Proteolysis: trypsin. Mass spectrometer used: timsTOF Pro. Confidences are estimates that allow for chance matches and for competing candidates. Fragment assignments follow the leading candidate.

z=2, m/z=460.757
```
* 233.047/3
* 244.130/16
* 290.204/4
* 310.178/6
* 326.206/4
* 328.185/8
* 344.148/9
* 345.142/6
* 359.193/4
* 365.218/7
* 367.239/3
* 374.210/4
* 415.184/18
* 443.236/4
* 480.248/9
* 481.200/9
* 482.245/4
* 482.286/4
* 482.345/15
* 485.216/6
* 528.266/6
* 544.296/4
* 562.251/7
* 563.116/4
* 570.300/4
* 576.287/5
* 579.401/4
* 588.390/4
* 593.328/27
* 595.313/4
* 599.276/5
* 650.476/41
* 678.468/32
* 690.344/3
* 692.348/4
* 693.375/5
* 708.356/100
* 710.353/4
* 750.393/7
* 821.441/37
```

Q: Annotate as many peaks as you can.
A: y3 = 365.218, y4 = 480.248, y5 = 593.328, y6 = 708.356, y7 = 821.441, b3 = 328.185, y6-H2O = 690.344, b3-H2O = 310.178, int(DID) = 344.148, int(DIDA) = 415.184

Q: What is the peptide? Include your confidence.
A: VIDIDAFK - 99%

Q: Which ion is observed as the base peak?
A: m/z 708.356 is labelled y6, which refers to the last 6 residues (DIDAFK), charge 1+.

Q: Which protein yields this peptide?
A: RagB/SusD family nutrient uptake outer membrane protein (QNN11_20065, A0AA95HN50), residues 337 to 344 (other genes whose proteins hold it: 5).

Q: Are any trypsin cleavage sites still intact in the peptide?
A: There are none.